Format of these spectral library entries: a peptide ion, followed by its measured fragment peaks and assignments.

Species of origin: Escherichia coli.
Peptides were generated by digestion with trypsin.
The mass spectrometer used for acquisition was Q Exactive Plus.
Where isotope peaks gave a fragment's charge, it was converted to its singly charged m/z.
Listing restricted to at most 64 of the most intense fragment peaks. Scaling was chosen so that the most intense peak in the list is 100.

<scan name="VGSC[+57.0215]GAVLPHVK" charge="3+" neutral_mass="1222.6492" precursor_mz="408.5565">
<MZ>101.06 102.06 103.05 105.07 110.07 113.10 120.08 127.05 129.10 130.09 130.10 133.04 147.11 157.10 158.34 166.06 167.03 175.12 186.09 228.13 235.12 237.13 240.65 246.18 249.12 277.12 287.08 287.13 289.10 304.16 305.09 312.18 334.19 341.69 348.20 383.24 385.21 388.16 415.14 433.15 440.23 440.72 451.23 461.18 480.29 504.22 514.21 532.22 538.26 561.10 575.37 586.27 589.10 593.38 613.28 631.28 649.29 667.30 692.45 736.16 763.48 820.50 862.42 980.54</MZ>
<h>2 4 3 3 2 1 100 1 12 3 1 6 8 5 1 2 3 13 3 1 24 4 5 5 31 16 3 2 6 4 1 2 7 4 2 12 10 2 2 6 5 10 6 3 66 2 8 11 88 3 2 1 15 12 3 6 6 32 12 4 3 14 2 6</h>
<annotation>"" "" "" "" "imm(H)" "" "" "" "a(2)" "y(1)-NH3" "" "imm(C(cam))" "y(1)" "b(2)" "" "" "" "" "" "int GAV" "" "" "y(4)^2+" "y(2)" "" "" "int GSC[+57.0215]-H2O" "" "int C[+57.0215]GA" "" "int GSC[+57.0215]" "" "int PHV" "" "int LPH" "y(3)" "" "int C[+57.0215]GAV" "" "" "" "" "" "b(5)" "y(4)" "a(6)" "b(6)-H2O" "b(6)" "" "" "" "" "" "y(5)" "b(7)-H2O" "b(7)" "" "" "y(6)" "" "y(7)" "y(8)" "" "y(9)"</annotation>
</scan>
Estimated confidence: near certain, 99%

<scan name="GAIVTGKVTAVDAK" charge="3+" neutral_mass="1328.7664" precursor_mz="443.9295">
<MZ>101.07 128.11 129.07 129.10 130.09 147.11 157.13 158.49 173.13 185.16 186.12 197.13 200.14 201.12 213.16 214.15 218.15 242.15 269.16 287.17 329.18 333.18 341.22 359.03 368.23 386.24 416.25 432.25 485.31 487.29 500.27 503.28 544.30 604.33 657.39 671.37 673.36 703.40 772.42 827.47 831.49 871.49 888.51 971.55 989.56 1070.62 1088.63 1201.71</MZ>
<h>15 1 11 47 5 15 3 1 7 26 13 2 4 7 9 1 44 24 1 8 2 8 2 1 2 12 7 4 3 1 1 9 5 31 4 3 4 32 11 1 1 8 32 6 100 13 74 14</h>
<annotation>"a(2)" "" "b(2)" "y(1)-H2O" "y(1)-NH3" "y(1)" "" "" "" "int IV-CO" "int GK" "" "y(2)-H2O" "y(2)-NH3" "int IV" "a(3)" "y(2)" "b(3)" "int TGK-H2O" "int TGK" "" "y(3)" "b(4)" "" "" "int VTGK" "y(8)^2+" "y(4)" "" "" "" "y(5)" "" "y(6)" "" "" "" "y(7)" "" "" "y(8)" "y(9)-NH3" "y(9)" "y(10)-H2O" "y(10)" "y(11)-H2O" "y(11)" "y(12)"</annotation>
</scan>
Estimated confidence: near certain, 99%

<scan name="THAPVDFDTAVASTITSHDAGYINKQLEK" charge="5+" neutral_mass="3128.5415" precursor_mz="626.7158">
<MZ>120.08 127.02 129.10 136.08 143.12 145.10 155.05 158.54 171.11 173.09 178.05 183.08 185.16 187.14 189.09 199.18 213.16 233.17 239.11 263.10 270.11 310.15 346.14 378.13 405.07 408.35 442.20 483.72 505.24 506.27 573.30 600.65 606.99 609.33 621.30 623.51 629.66 684.33 708.36 716.39 759.44 768.36 779.44 803.40 804.34 809.42 809.93 883.39 984.44 989.49 990.01 1037.46 1038.53 1055.45 1502.75 1603.81 1695.85 1716.88 1783.66 1817.93 1904.97 1976.01 2075.07 2293.96</MZ>
<h>31 10 17 7 16 2 6 5 13 6 3 23 8 3 2 3 2 3 11 10 2 13 3 3 8 3 3 7 3 8 3 3 3 9 29 6 3 3 6 3 3 5 9 7 5 6 5 2 12 7 2 12 5 2 13 39 11 18 11 11 94 100 27 11</h>
<annotation>"imm(F)" "" "y(1)-H2O" "imm(Y)" "int AV-CO" "int TA-CO" "" "" "int AV" "int TA" "" "" "" "" "int ST" "" "" "" "b(2)" "int DF" "" "b(3)" "" "int DFD" "" "" "b(8)^2+" "b(9)-H2O^2+" "" "b(5)" "" "" "" "" "b(6)" "" "" "" "y(12)^2+" "" "y(6)" "b(7)" "" "" "" "" "" "b(8)" "b(9)" "" "" "b(10)-H2O" "" "" "y(13)" "y(14)" "" "y(15)" "" "y(16)" "y(17)" "y(18)" "y(19)" ""</annotation>
</scan>
Estimated confidence: near certain, 99%